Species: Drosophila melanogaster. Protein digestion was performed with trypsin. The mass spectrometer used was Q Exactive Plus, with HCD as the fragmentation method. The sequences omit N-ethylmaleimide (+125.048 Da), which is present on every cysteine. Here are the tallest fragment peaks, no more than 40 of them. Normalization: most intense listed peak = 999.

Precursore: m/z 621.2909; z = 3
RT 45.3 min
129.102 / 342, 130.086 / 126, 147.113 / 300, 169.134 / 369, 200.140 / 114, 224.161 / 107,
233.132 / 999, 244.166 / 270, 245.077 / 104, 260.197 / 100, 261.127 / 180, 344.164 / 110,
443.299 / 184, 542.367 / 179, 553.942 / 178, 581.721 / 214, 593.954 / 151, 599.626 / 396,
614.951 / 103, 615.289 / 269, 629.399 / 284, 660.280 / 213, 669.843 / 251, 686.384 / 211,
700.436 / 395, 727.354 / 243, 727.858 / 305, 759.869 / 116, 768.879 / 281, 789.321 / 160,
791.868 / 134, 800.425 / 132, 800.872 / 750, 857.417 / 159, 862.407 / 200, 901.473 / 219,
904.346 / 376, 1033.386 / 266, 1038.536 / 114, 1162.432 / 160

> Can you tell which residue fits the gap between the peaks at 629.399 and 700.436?
Peak-to-peak difference 71.037; matches alanine (A), residue mass 71.037.

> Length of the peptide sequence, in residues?
17 amino acid residues.

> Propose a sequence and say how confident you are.
MRADGEEDEEASVAKPK
Probability correct: 99%

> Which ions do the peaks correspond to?
129.102 → y1-H2O+
130.086 → y1-NH3+
147.113 → y1+
244.166 → y2+
443.299 → y4+
542.367 → y5+
581.721 → b10++
615.289 → parent-H2O+++
629.399 → y6+
660.280 → b6+
700.436 → y7+
789.321 → b7+
904.346 → b8+
1033.386 → b9+
1162.432 → b10+

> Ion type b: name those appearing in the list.
b6, b7, b8, b9 and b10.

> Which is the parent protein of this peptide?
Nucleolar protein 14 homolog (l(3)07882, Q9VEJ2), residues 290 to 306.

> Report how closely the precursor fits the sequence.
m/z (calc) = 621.2914; error = -0.8 ppm.

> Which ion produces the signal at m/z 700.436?
The signal at m/z 700.436 corresponds to y7+, namely the last 7 residues (ASVAKPK), charge 1+.